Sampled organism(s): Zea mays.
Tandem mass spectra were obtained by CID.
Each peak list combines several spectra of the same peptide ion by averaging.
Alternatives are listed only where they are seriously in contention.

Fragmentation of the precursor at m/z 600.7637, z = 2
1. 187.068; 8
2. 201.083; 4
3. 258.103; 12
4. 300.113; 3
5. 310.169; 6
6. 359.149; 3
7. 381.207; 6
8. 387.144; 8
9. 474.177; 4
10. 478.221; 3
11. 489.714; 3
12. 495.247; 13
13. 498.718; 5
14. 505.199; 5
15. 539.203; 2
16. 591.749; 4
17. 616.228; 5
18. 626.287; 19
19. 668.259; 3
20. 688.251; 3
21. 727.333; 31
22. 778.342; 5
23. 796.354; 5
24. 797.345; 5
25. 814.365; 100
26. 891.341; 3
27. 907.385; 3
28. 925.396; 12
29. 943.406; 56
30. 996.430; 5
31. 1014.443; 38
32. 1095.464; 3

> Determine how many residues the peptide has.
Residue count: 11.

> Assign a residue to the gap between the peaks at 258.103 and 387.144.
Observed 129.041, residue mass 129.043, matched to glutamate (E).

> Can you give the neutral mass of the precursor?
Applying (m/z − 1.00728) × 2 yields 1199.513 Da.

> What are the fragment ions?
y2 +YK (310.169), y3 +A (381.207), y4 +N (495.247), y5 +M (626.287), y6 +T (727.333), y7 +S (814.365), y8 +E (943.406), y9 +A (1014.443), b2 +DA (187.068), b3 +A (258.103), b4 +E (387.144), b5 +S (474.177), b9 (891.341), y4-NH3 (478.221), y7-H2O (796.354), y7-NH3 (797.345), y8-H2O (925.396), y9-H2O (996.430), y9-H2O++ (498.718), b7-H2O (688.251), a4 (359.149), parent-H2O++ (591.749), int(AE) (201.083)

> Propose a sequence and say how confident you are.
  DAAESTMNAYK | 0.99